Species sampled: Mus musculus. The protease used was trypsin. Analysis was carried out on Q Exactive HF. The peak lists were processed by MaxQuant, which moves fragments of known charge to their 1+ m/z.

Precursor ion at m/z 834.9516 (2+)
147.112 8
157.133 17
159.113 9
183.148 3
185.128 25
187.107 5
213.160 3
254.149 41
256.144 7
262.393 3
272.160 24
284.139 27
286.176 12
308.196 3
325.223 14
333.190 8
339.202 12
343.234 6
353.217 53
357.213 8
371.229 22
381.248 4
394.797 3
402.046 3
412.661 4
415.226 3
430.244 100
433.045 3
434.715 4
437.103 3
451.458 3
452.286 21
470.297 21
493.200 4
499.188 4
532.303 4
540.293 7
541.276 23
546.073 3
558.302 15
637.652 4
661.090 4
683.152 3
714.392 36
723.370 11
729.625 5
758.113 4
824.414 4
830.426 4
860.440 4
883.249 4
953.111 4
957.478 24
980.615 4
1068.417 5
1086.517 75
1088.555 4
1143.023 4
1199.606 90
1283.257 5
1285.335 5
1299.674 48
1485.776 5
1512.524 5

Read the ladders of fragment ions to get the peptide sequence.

The precursor sits at m/z 834.9516 with charge 2+, so the neutral mass is 1667.889 Da.

y series | from C-terminus | start H2O + H+ (19.018):
y1 147.112: +128.094 = K
y2 333.190: +186.078 = W
y3 430.244: +97.054 = P
y4 558.302: +128.058 = Q
y 714.392: +156.090 = a gap, perhaps R, or G + V
y 957.478: +243.086 = a gap, perhaps D + Q, or E + N, or G + W
y 1086.517: +129.039 = E
y 1199.606: +113.089 = L/I
Step from the final y ion to the whole peptide (MH+): 469.29 = a gap (residues unknown)

b series, reading in from the N-terminus, initial value a proton (1.007):
b2 185.128: +184.121 = a gap, perhaps A + L/I
b3 272.160: +87.032 = S
b4 371.229: +99.069 = V
b5 470.297: +99.068 = V

Result: [gap 184.121]SVVLE[gap 243.086][gap 156.090]QPWK, incomplete where a mass is shown. L stands for leucine or isoleucine, which have the same mass.

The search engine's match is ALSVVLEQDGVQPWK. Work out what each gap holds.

184.121 Da is AL, whose residues add up to 184.121.
243.086 Da is QD, whose residues add up to 243.086.
156.090 Da is GV, whose residues add up to 156.090.
The peptide's calculated mass is 1667.888 Da.

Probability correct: 0.99
Fragment matches: y1 147.112 | a2 157.133 | internal-SV-CO 159.113 | b2 185.128 | internal-SV 187.107 | internal-VL 213.160 | b3-H2O 254.149 | internal-PW-CO 256.144 | b3 272.160 | internal-PW 284.139 | internal-SVV 286.176 | y2 333.190 | a4 343.234 | b4-H2O 353.217 | b4 371.229 | y3 430.244 | b5-H2O 452.286 | b5 470.297 | y4-H2O 540.293 | y4-NH3 541.276 | y4 558.302 | y6 714.392 | y8 957.478 | y9 1086.517 | y10 1199.606